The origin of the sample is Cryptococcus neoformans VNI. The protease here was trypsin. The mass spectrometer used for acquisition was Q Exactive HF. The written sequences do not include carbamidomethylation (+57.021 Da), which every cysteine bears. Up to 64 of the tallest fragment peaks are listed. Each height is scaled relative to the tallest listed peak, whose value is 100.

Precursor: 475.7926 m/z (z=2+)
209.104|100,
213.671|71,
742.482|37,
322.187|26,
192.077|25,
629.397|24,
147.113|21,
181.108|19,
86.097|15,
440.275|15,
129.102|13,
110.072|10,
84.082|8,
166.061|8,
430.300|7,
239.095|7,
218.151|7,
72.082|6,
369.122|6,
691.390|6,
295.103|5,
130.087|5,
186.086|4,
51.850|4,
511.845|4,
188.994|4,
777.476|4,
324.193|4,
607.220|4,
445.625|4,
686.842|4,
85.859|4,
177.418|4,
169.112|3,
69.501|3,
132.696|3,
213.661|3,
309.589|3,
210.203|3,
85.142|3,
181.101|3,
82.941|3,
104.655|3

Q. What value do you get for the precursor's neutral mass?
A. Take the m/z, subtract 1.00728, multiply what remains by 2, and you get 949.571 Da.

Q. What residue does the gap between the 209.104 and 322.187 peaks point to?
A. Gap: 113.083 | Match: leucine or isoleucine (L/I) | Residue mass: 113.084

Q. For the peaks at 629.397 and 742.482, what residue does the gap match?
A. The step is 113.085; leucine or isoleucine (L/I) has residue mass 113.084 and matches it.

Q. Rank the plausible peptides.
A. AHLAQLGIK
ID confidence: 99%
Runners-up: n/a

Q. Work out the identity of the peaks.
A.
mz,ion
209.104,b2
742.482,y7
322.187,b3
629.397,y6
147.113,y1
181.108,a2
86.097,imm L/I
440.275,y8 2+
129.102,y1-H2O
110.072,imm H
84.082,imm K-NH3
430.300,y4
691.390,b7
130.087,y1-NH3

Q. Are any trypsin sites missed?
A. No.

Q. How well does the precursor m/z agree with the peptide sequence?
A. -0.3 ppm, based on a calculated m/z of 475.7927.

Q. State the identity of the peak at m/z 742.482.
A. At m/z 742.482 the ion is y7, which denotes the last 7 residues (LAQLGIK), charge 1+.

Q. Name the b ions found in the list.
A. b2, b3 and b7.